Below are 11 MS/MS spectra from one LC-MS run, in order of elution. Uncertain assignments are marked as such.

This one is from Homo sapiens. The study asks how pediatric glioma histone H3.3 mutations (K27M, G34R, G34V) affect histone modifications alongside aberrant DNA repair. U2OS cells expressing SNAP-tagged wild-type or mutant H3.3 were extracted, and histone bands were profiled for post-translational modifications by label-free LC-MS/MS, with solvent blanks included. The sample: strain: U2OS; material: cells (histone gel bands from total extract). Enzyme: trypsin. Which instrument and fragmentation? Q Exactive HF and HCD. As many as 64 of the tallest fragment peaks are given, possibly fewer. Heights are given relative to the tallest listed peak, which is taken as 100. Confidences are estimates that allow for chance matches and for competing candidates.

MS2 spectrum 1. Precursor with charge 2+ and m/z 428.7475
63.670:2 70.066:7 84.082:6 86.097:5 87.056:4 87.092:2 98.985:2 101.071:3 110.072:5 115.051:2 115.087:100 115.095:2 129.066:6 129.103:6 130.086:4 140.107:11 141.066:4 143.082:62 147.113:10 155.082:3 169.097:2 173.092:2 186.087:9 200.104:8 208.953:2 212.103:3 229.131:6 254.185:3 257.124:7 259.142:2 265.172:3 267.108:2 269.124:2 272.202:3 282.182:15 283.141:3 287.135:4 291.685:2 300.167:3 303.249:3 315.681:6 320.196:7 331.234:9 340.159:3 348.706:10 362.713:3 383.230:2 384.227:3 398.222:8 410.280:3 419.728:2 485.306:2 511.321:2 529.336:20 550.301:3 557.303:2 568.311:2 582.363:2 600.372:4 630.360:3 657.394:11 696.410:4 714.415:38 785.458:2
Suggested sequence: AAGGATPK[+56.0262]K (confidence 90%)
Explained intensity: 81%
Protein match: Histone H1.2 (H1-2, P16403)
Assigned peaks: [(70.066, "P immonium"), (84.082, "K-NH3 immonium"), (87.056, "internal GG-CO"), (101.071, "internal AG-CO"), (115.051, "internal GG"), (115.087, "a2+"), (129.066, "internal AG"), (129.103, "y1-H2O+"), (130.086, "y1-NH3+"), (143.082, "b2+"), (147.113, "y1+"), (155.082, "internal AT-H2O"), (173.092, "internal AT"), (186.087, "internal AGG"), (200.104, "b3+"), (229.131, "a4+"), (254.185, "internal PK[+56.0262]-CO"), (257.124, "b4+"), (265.172, "y4++"), (282.182, "internal PK[+56.0262]"), (287.135, "internal GGAT"), (291.685, "y5-H2O++"), (320.196, "y6-H2O++"), (331.234, "y2+"), (348.706, "y7-H2O++"), (383.230, "internal TPK[+56.0262]"), (384.227, "y8-H2O++"), (410.280, "y3-H2O+"), (511.321, "y4-H2O+"), (529.336, "y4+"), (582.363, "y5-H2O+"), (600.372, "y5+"), (657.394, "y6+"), (696.410, "y7-H2O+"), (714.415, "y7+"), (785.458, "y8+")]

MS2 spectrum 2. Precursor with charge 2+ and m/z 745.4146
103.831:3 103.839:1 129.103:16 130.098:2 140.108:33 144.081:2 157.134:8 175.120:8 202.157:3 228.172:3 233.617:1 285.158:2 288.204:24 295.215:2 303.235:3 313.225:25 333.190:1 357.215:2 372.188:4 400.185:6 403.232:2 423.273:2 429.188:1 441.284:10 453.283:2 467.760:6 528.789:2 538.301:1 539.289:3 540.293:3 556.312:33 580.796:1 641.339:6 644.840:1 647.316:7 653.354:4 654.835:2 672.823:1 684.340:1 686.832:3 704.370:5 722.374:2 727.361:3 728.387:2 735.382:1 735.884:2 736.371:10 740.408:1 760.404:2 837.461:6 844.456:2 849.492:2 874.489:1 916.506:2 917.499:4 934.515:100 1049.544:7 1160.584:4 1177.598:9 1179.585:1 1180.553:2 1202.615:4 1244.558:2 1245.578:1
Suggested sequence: KK[+56.0262]QDPPVTHDLR (confidence 85%)
Explained intensity: 64%
Protein match: DnaJ homolog subfamily B member 1 (DNAJB1, P25685)
Assigned peaks: [(175.120, "y1+"), (288.204, "y2+"), (295.215, "b2-H2O+"), (313.225, "b2+"), (403.232, "y3+"), (423.273, "b3-H2O+"), (441.284, "b3+"), (467.760, "y8++"), (538.301, "b4-H2O+"), (539.289, "b4-NH3+"), (540.293, "y4+"), (556.312, "b4+"), (580.796, "y10-NH3++"), (641.339, "y5+"), (647.316, "internal PPVTHD"), (740.408, "y6+"), (837.461, "y7+"), (849.492, "b7+"), (916.506, "y8-H2O+"), (934.515, "y8+"), (1049.544, "y9+"), (1160.584, "y10-NH3+"), (1177.598, "y10+"), (1202.615, "b10+")]

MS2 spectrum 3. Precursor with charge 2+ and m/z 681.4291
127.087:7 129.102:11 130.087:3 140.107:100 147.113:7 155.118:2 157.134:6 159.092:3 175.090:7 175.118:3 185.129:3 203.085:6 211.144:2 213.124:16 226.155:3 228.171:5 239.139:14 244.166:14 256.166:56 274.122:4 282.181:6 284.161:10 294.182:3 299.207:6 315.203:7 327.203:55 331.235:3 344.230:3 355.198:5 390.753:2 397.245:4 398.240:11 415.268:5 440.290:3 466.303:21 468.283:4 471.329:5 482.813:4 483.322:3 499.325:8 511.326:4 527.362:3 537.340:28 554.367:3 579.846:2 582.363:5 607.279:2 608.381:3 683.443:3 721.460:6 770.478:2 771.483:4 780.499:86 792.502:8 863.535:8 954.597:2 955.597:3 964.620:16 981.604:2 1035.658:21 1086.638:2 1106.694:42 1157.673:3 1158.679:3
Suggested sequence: K[+56.0262]AAK[+56.0262]PSVPKVPK (confidence 85%)
Explained intensity: 38%
Protein match: Histone H1.10 (H1-10, Q92522)
Assigned peaks: [(129.102, "y1-H2O+"), (130.087, "y1-NH3+"), (147.113, "y1+"), (157.134, "a1+"), (226.155, "y2-H2O+"), (228.171, "a2+"), (239.139, "b2-NH3+"), (244.166, "y2+"), (256.166, "b2+"), (284.161, "internal PSV"), (299.207, "a3+"), (327.203, "b3+"), (468.283, "internal K[+56.0262]PSV"), (471.329, "y4+"), (511.326, "b4+"), (608.381, "b5+"), (1035.658, "y9+"), (1106.694, "y10+")]

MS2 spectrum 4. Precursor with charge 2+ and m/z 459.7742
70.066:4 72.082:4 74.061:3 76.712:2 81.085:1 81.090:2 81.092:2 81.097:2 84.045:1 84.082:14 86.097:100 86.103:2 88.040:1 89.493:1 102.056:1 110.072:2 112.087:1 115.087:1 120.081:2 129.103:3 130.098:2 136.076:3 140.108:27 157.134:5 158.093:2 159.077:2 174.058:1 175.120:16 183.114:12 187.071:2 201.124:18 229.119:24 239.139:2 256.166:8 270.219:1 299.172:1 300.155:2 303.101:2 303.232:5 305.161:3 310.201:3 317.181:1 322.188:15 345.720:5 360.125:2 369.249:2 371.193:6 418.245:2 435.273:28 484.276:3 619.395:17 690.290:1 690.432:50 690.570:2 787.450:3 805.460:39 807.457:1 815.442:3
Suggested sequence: LDAK[+56.0262]IFR (confidence 90%)
Explained intensity: 75%
Assigned peaks: [(86.097, "L/I immonium"), (88.040, "D immonium"), (112.087, "R-NH3 immonium"), (120.081, "F immonium"), (158.093, "y1-NH3+"), (159.077, "internal DA-CO"), (175.120, "y1+"), (187.071, "internal DA"), (201.124, "a2+"), (229.119, "b2+"), (256.166, "internal AK[+56.0262]"), (300.155, "b3+"), (305.161, "y2-NH3+"), (310.201, "y4++"), (322.188, "y2+"), (345.720, "y5++"), (369.249, "internal AK[+56.0262]I"), (371.193, "internal DAK[+56.0262]"), (418.245, "y3-NH3+"), (435.273, "y3+"), (484.276, "b4+"), (619.395, "y4+"), (690.432, "y5+"), (787.450, "y6-H2O+"), (805.460, "y6+")]

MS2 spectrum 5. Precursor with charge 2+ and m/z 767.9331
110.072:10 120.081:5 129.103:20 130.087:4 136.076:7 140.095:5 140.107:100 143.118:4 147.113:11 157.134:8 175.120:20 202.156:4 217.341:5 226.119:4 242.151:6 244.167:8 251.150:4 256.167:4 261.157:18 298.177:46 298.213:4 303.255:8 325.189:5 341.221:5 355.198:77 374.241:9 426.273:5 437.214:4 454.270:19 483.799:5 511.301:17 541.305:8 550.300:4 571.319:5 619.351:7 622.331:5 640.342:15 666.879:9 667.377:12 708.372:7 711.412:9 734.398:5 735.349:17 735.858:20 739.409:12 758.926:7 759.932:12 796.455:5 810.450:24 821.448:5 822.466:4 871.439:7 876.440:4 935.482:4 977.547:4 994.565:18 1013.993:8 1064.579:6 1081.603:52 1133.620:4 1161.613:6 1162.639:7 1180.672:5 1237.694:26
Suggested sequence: K[+56.0262]PATSYVRTTINK (confidence 30%)
Assigned peaks: [(129.103, "y1-H2O+"), (130.087, "y1-NH3+"), (136.076, "Y immonium"), (147.113, "y1+"), (157.134, "a1+"), (261.157, "y2+"), (374.241, "y3+"), (426.273, "a4+"), (454.270, "b4+"), (541.305, "b5+"), (666.879, "y12-H2O++"), (667.377, "y12-H2O++ iso1"), (758.926, "prec-H2O++"), (977.547, "y8-NH3+"), (994.565, "y8+"), (1064.579, "y9-NH3+"), (1081.603, "y9+"), (1161.613, "b10+")]

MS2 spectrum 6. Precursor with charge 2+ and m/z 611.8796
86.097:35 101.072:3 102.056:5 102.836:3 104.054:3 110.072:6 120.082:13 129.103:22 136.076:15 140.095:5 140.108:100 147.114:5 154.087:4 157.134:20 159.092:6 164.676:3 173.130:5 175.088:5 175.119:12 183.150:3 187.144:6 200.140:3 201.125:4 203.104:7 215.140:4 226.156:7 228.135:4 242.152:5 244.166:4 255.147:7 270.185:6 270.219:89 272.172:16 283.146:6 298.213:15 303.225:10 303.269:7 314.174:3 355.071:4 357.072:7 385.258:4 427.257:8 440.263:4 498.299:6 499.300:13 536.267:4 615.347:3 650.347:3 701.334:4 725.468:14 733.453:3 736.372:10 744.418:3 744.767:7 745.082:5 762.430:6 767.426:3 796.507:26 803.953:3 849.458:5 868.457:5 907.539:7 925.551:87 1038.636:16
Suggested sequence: K[+56.0262]IEALLNLPR (confidence 90%)
Explained intensity: 53%
Protein match: Complex I assembly factor TIMMDC1, mitochondrial (TIMMDC1, Q9NPL8)
Assigned peaks: [(86.097, "L/I immonium"), (102.056, "E immonium"), (157.134, "a1+"), (175.119, "y1+"), (200.140, "internal LN-CO"), (228.135, "internal LN"), (255.147, "y2-NH3+"), (270.219, "a2+"), (272.172, "y2+"), (298.213, "b2+"), (314.174, "internal IEA"), (385.258, "y3+"), (427.257, "b3+"), (498.299, "b4+"), (499.300, "y4+"), (725.468, "y6+"), (796.507, "y7+"), (907.539, "y8-H2O+"), (925.551, "y8+"), (1038.636, "y9+")]

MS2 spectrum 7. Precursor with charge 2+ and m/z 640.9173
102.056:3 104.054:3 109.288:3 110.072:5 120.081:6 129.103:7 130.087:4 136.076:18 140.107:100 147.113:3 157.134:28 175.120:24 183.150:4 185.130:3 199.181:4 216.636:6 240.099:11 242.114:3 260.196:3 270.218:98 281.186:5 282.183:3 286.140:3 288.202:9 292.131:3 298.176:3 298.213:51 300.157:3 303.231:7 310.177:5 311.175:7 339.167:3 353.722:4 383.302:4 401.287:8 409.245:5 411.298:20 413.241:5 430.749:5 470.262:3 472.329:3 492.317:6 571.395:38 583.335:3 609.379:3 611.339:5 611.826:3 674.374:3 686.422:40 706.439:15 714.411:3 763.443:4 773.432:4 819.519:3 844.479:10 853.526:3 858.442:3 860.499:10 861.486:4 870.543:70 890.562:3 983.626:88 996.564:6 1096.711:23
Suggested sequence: K[+56.0262]LIK[+56.0262]DGLIIR (confidence 90%)
Explained intensity: 62%
Protein match: Large ribosomal subunit protein eL19 (RPL19, P84098)
Assigned peaks: [(157.134, "a1+"), (175.120, "y1+"), (270.218, "a2+"), (281.186, "b2-NH3+"), (286.140, "internal DGL"), (288.202, "y2+"), (298.213, "b2+"), (300.157, "internal K[+56.0262]D"), (383.302, "a3+"), (401.287, "y3+"), (411.298, "b3+"), (413.241, "internal IK[+56.0262]D"), (470.262, "internal IK[+56.0262]DG"), (492.317, "y8++"), (571.395, "y5+"), (686.422, "y6+"), (870.543, "y7+"), (983.626, "y8+"), (1096.711, "y9+")]

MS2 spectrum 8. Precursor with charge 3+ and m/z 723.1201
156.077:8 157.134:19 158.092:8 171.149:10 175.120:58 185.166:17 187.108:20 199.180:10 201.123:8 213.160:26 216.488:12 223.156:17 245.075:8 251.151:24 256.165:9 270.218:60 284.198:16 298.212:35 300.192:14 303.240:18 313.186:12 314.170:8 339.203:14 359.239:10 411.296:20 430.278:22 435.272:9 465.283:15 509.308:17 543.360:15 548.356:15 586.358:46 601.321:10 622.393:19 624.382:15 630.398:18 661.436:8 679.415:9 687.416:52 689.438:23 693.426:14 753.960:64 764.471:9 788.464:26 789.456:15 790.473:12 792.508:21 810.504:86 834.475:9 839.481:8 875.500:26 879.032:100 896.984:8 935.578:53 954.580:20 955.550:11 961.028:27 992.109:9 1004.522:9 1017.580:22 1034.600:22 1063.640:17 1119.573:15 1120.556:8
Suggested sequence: K[+56.0262]LIHLEIK[+56.0262]PAIRNQIIR (confidence 40%)
Assigned peaks: [(157.134, "a1+"), (158.092, "y1-NH3+"), (175.120, "y1+"), (223.156, "internal IH-CO"), (251.151, "internal IH"), (270.218, "a2+"), (298.212, "b2+"), (411.296, "b3+"), (548.356, "b4+"), (586.358, "y14+++"), (624.382, "y10-NH3++"), (661.436, "b5+"), (689.438, "y11++"), (753.960, "y12++"), (790.473, "b6+"), (810.504, "y13++"), (879.032, "y14++"), (935.578, "y15++"), (992.109, "y16++"), (1063.640, "y9-NH3+")]

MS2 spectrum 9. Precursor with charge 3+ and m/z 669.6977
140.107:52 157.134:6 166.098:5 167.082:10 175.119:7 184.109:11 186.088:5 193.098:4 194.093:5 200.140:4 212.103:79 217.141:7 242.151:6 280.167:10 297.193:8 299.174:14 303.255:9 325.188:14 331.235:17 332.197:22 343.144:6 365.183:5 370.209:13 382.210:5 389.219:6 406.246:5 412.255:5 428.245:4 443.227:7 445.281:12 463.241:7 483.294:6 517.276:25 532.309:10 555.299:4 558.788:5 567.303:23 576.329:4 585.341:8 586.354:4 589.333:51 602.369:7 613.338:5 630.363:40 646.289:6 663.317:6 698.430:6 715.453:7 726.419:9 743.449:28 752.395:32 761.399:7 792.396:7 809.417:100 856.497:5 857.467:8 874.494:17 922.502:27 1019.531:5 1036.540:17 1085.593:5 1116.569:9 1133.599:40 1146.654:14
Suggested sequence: FK[+56.0262]GQILMPNIGYGSNK[+56.0262]K (confidence 90%)
Explained intensity: 76%
Protein match: Large ribosomal subunit protein eL32 (RPL32, P62910)
Assigned peaks: [(184.109, "internal PN-CO"), (186.088, "internal GQ"), (212.103, "internal PN"), (242.151, "internal K[+56.0262]G"), (299.174, "internal NK[+56.0262]"), (325.188, "internal PNI"), (331.235, "y2+"), (332.197, "b2+"), (343.144, "internal MPN"), (370.209, "internal K[+56.0262]GQ"), (382.210, "internal PNIG"), (389.219, "b3+"), (412.255, "internal GQIL"), (443.227, "internal GSNK[+56.0262]"), (445.281, "y3+"), (483.294, "internal K[+56.0262]GQI"), (517.276, "b4+"), (532.309, "y4+"), (558.788, "y10-NH3++"), (567.303, "y10++"), (589.333, "y5+"), (602.369, "a5+"), (613.338, "b5-NH3+"), (630.363, "b5+"), (715.453, "a6+"), (726.419, "b6-NH3+"), (743.449, "b6+"), (752.395, "y6+"), (792.396, "y7-NH3+"), (809.417, "y7+"), (857.467, "b7-NH3+"), (874.494, "b7+"), (922.502, "y8+"), (1036.540, "y9+"), (1085.593, "b9+"), (1116.569, "y10-NH3+"), (1133.599, "y10+")]

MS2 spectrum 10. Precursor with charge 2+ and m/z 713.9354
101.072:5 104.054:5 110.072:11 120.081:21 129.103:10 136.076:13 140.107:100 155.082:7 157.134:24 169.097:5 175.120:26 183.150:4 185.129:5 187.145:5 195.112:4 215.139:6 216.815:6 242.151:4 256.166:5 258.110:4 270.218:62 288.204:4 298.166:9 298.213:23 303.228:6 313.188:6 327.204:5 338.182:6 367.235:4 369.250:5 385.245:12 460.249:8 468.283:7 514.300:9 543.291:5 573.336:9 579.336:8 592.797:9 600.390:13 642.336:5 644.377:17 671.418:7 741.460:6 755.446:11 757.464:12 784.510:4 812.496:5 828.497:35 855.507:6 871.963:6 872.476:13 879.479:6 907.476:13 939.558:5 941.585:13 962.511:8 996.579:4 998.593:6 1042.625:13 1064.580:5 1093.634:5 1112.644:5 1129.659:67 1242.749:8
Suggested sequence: K[+56.0262]LSTIALALGVER (confidence 85%)
Explained intensity: 49%
Assigned peaks: [(157.134, "a1+"), (175.120, "y1+"), (185.129, "internal IA"), (187.145, "internal TI-CO"), (215.139, "internal TI"), (242.151, "internal ALG"), (256.166, "internal ALA"), (270.218, "a2+"), (298.213, "b2+"), (367.235, "b3-H2O+"), (369.250, "internal IALA"), (385.245, "b3+"), (460.249, "y4+"), (468.283, "b4-H2O+"), (573.336, "y5+"), (644.377, "y6+"), (757.464, "y7+"), (828.497, "y8+"), (941.585, "y9+"), (1042.625, "y10+"), (1112.644, "y11-NH3+"), (1129.659, "y11+"), (1242.749, "y12+")]

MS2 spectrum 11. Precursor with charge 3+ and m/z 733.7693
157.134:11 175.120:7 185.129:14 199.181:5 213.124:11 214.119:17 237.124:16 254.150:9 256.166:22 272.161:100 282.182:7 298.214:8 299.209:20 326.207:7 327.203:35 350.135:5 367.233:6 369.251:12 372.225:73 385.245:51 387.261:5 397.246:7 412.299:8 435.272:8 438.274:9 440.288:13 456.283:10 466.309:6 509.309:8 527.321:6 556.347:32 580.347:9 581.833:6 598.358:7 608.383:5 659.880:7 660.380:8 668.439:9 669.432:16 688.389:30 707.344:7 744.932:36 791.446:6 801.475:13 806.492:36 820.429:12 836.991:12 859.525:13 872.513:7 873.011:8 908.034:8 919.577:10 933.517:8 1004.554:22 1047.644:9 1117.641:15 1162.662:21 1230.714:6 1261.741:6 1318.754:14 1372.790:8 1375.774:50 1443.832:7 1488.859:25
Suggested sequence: SK[+56.0262]LAAAILGGVDQIHIK[+56.0262]PGAK (confidence 90%)
Explained intensity: 78%
Protein match: rRNA 2'-O-methyltransferase fibrillarin (FBL, P22087)
Assigned peaks: [(157.134, "internal LA-CO"), (185.129, "internal LA"), (214.119, "internal AAA"), (254.150, "b2-H2O+"), (256.166, "internal LAA"), (272.161, "b2+"), (282.182, "internal K[+56.0262]P"), (298.214, "internal K[+56.0262]L"), (327.203, "internal LAAA"), (367.233, "b3-H2O+"), (369.251, "internal K[+56.0262]LA"), (372.225, "y4+"), (385.245, "b3+"), (435.272, "internal HIK[+56.0262]"), (438.274, "b4-H2O+"), (440.288, "internal K[+56.0262]LAA"), (456.283, "b4+"), (509.309, "b5-H2O+"), (527.321, "b5+"), (556.347, "y5+"), (580.347, "b6-H2O+"), (581.833, "y10++"), (598.358, "b6+"), (659.880, "y12++"), (660.380, "y12++ iso1"), (669.432, "y6+"), (688.389, "y13++"), (744.932, "y14++"), (801.475, "y15++"), (806.492, "y7+"), (836.991, "y16++"), (872.513, "y17++"), (873.011, "y17++ iso1"), (908.034, "y18++"), (919.577, "y8+"), (1047.644, "y9+"), (1162.662, "y10+"), (1261.741, "y11+"), (1318.754, "y12+"), (1375.774, "y13+"), (1488.859, "y14+")]